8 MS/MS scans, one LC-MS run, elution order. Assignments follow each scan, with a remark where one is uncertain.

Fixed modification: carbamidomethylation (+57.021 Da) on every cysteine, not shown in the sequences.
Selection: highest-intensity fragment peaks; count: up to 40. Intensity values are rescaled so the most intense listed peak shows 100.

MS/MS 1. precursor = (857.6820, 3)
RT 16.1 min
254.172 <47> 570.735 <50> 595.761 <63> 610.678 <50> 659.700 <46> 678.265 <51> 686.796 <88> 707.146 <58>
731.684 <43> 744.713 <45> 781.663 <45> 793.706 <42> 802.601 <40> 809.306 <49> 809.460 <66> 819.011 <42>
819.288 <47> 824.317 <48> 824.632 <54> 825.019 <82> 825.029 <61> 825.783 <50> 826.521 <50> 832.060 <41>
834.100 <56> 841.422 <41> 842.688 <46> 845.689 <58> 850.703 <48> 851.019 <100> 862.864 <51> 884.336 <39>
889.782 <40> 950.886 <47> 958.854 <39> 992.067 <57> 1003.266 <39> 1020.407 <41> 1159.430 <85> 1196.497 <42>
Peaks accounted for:
| m/z | ion |
|---|---|
| 1020.407 | y17^2+ |
| 1159.430 | y19^2+ |
| 950.886 | b16-98^2+ |
| 825.019 | precursor-98^3+ |
Best match: RPPT(ph)PEAQS(ph)EEERSDEEPEAK (tentative); RPPT(ph)PEAQSEEERS(ph)DEEPEAK (speculative)

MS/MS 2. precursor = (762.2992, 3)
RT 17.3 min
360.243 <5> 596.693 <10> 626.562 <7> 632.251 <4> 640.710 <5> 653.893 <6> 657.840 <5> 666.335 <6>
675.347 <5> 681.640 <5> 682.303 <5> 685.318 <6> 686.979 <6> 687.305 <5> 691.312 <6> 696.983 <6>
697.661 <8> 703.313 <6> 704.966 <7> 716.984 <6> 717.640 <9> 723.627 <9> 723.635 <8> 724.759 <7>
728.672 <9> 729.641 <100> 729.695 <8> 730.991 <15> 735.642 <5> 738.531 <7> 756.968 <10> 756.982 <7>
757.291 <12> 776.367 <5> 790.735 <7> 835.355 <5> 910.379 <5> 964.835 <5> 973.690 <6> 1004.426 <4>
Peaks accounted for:
| m/z | ion |
|---|---|
| 596.693 | b10^2+ |
| 724.759 | b13-17^2+ |
| 729.641 | precursor-98^3+ |
Best match: NSS(ph)RDS(ph)GRGDSVSDSGSDALR (speculative); NS(ph)SRDS(ph)GRGDSVSDSGSDALR (speculative); NS(ph)S(ph)RDSGRGDSVSDSGSDALR (speculative)

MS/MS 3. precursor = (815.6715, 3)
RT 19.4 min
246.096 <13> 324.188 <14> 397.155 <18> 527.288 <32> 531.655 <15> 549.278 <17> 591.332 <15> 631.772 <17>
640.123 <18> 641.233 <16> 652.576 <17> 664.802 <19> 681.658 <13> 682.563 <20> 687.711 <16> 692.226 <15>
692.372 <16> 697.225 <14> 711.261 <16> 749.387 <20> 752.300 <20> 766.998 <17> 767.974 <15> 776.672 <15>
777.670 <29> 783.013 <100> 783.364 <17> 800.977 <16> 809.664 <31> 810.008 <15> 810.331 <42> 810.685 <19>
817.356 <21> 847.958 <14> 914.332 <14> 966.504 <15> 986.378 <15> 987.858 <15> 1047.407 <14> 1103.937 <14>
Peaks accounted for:
| m/z | ion |
|---|---|
| 527.288 | y10^2+ |
| 591.332 | y11^2+ |
| 692.372 | y13^2+ |
| 749.387 | y14^2+ |
| 1103.937 | y20^2+ |
| 687.711 | b12-18^2+ |
| 914.332 | b16-18^2+ |
| 783.013 | precursor-98^3+ |
| 809.664 | precursor-18^3+ |
| 810.008 | precursor-17^3+ |
Best match: HTSCS(ph)S(ph)AGNDSKPVQEAPSVAR (speculative); HTS(ph)CSS(ph)AGNDSKPVQEAPSVAR (speculative); HTS(ph)CS(ph)SAGNDSKPVQEAPSVAR (speculative); HT(ph)SCSS(ph)AGNDSKPVQEAPSVAR (speculative)

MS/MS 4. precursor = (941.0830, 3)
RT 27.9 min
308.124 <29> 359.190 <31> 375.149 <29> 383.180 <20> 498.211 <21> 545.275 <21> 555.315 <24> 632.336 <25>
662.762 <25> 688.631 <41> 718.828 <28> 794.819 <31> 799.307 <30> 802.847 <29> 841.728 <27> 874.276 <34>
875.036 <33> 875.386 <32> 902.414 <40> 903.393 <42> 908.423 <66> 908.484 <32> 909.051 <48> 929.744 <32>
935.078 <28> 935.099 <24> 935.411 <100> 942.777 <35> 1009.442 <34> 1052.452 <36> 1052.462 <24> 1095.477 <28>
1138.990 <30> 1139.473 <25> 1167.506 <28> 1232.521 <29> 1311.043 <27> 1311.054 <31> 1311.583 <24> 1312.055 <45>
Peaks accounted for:
| m/z | ion |
|---|---|
| 1095.477 | y20^2+ |
| 1138.990 | y21^2+ |
| 1167.506 | y22^2+ |
| 1311.054 | y25^2+ |
| 359.190 | b4 |
| 802.847 | y15-98^2+ |
| 908.423 | precursor-98^3+ |
| 935.078 | precursor-18^3+ |
| 935.411 | precursor-17^3+ |
| 375.149 | internal-TEGS |
Best match: VTGTEGSSSTLVDY(ph)TSTSSTGGS(ph)PVRK (speculative); VTGTEGSSSTLVDYTS(ph)TSSTGGS(ph)PVRK (speculative); VTGTEGSSSTLVDYTSTSS(ph)TGGS(ph)PVRK (speculative); VTGTEGSSSTLVDYTSTS(ph)STGGS(ph)PVRK (speculative)

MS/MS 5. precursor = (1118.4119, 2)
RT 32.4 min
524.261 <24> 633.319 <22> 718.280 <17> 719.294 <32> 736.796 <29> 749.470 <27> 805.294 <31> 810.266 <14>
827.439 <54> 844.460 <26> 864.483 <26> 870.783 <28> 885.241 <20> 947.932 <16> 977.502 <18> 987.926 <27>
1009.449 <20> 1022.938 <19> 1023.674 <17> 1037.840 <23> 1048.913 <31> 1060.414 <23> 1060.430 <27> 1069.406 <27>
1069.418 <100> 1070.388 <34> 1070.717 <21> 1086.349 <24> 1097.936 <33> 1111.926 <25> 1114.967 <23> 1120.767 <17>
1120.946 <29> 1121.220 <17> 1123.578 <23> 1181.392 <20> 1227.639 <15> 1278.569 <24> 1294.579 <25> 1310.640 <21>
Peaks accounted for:
| m/z | ion |
|---|---|
| 1070.388 | y8 |
| 1069.406 | b9 |
| 810.266 | b14-17^2+ |
| 1069.418 | precursor-98^2+ |
Best match: NAY(ph)SSSHLEPESSS(ph)QHCR (speculative); NAY(ph)SSSHLEPESS(ph)SQHCR (speculative); NAY(ph)SSSHLEPES(ph)SSQHCR (speculative)

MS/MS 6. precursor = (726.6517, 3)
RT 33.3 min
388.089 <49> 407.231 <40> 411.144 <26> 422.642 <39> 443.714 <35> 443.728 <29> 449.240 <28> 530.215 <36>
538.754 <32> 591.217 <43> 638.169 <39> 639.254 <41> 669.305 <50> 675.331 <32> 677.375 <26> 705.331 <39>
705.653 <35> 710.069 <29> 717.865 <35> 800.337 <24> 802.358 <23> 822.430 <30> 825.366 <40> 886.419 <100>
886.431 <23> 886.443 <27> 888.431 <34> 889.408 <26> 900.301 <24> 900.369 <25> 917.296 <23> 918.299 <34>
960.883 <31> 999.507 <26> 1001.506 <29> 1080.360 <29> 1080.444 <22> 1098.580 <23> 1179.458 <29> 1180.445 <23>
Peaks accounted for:
| m/z | ion |
|---|---|
| 407.231 | y3 |
| 675.331 | y5 |
| 886.431 | y7 |
| 443.714 | y7^2+ |
| 999.507 | y8 |
| 1098.580 | y9 |
| 530.215 | b4 |
| 917.296 | b7 |
| 1080.360 | b8 |
| 1179.458 | b9 |
| 822.430 | y7-64 |
| 388.089 | internal-SY(ph)G |
Best match: REDESY(ph)GYVLPNHMM(ox)LK (tentative); REDESYGY(ph)VLPNHMM(ox)LK (speculative); REDES(ph)YGYVLPNHMM(ox)LK (speculative)

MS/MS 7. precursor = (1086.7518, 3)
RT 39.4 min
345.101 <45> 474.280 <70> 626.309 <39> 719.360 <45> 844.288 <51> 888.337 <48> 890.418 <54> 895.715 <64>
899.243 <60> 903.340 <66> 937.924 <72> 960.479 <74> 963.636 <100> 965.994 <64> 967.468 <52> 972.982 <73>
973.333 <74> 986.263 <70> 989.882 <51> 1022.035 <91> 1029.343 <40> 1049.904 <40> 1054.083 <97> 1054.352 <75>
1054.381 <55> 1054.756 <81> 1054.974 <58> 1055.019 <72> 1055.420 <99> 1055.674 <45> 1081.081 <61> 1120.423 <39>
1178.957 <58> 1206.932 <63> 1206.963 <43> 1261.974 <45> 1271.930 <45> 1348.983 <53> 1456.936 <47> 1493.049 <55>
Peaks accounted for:
| m/z | ion |
|---|---|
| 474.280 | y3 |
| 960.479 | y7 |
| 903.340 | b7 |
| 1054.083 | precursor-98^3+ |
| 1081.081 | precursor-17^3+ |
Best match: TEQDHYETDY(ph)TTGGESCDELEEDWIR (tentative); TEQDHY(ph)ETDYTTGGESCDELEEDWIR (speculative); TEQDHYETDYTTGGES(ph)CDELEEDWIR (speculative)

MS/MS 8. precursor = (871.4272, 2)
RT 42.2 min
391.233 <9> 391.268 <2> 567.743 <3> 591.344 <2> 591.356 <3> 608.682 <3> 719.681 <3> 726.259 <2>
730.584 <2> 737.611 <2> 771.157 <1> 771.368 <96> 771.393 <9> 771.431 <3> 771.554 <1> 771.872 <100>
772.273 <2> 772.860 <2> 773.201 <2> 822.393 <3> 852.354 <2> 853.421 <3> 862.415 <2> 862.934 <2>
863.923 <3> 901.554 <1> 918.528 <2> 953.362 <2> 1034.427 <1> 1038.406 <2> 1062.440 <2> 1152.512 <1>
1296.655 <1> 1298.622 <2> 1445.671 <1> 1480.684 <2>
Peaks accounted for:
| m/z | ion |
|---|---|
| 391.233 | y3 |
| 591.344 | y5 |
| 918.528 | y8 |
| 771.368 | y13^2+ |
| 953.362 | b8 |
| 1034.427 | b9-18 |
| 1480.684 | b13-18 |
| 862.415 | precursor-18^2+ |
Best match: VTPPEGY(ph)EVVTVFPK (good)
Molecular formula: C79H121N16O26P

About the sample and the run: Sample organism: Homo sapiens. The protease used was trypsin.